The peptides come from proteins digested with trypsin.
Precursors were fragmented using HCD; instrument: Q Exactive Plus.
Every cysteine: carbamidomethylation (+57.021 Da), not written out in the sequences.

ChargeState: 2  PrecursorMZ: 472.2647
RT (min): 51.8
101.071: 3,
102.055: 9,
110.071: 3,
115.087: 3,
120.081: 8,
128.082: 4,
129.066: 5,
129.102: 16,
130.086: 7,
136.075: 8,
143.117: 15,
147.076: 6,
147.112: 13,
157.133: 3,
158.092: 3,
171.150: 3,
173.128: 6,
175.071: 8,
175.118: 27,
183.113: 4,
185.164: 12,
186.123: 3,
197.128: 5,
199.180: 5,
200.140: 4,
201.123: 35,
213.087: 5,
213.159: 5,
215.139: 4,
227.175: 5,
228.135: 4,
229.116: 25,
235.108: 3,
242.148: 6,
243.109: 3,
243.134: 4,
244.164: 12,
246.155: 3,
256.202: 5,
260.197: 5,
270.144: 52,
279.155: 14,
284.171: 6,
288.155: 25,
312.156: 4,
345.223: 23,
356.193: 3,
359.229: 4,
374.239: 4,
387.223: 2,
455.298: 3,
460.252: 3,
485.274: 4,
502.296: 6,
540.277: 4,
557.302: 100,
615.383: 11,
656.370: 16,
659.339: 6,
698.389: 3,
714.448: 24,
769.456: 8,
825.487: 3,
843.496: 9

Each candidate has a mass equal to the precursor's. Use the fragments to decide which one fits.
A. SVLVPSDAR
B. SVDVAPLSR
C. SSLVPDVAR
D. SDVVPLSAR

Answer: C

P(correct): 99%
Fragment matches:
- y(1), 175.118
- y(2), 246.155
- y(3), 345.223
- y(4), 460.252
- y(5), 557.302
- y(5)++, 279.155
- y(6), 656.370
- y(7), 769.456
- b(2), 175.071
- b(3), 288.155
- b(4), 387.223
- y(1)-NH3, 158.092
- y(5)-NH3, 540.277
- b(3)-H2O, 270.144
- a(2), 147.076
- a(4), 359.229
- SL-CO internal, 173.128
- SL-H2O internal, 183.113
- LV-CO internal, 185.164
- VP internal, 197.128
- SL internal, 201.123
- PD internal, 213.087
- LV internal, 213.159
- VPD internal, 312.156